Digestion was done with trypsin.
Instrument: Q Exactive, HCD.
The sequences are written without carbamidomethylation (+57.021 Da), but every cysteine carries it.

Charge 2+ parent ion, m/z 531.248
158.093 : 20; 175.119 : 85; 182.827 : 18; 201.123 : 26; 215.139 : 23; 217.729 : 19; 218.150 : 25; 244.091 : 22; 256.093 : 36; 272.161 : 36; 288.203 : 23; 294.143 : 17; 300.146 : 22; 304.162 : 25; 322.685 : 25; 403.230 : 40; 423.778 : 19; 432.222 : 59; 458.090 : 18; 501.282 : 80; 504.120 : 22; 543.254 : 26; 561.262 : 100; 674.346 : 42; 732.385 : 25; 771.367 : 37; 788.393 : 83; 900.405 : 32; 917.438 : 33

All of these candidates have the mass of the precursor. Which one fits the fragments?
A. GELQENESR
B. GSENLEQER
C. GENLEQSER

GSENLEQER, candidate B.

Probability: 99%
Marked peaks: 158.093 = y1-NH3 | 175.119 = y1 | 244.091 = internal EN | 256.093 = b3-H2O | 304.162 = y2 | 432.222 = y3 | 543.254 = y4-H2O | 561.262 = y4 | 674.346 = y5 | 771.367 = y6-NH3 | 788.393 = y6 | 900.405 = y7-NH3 | 917.438 = y7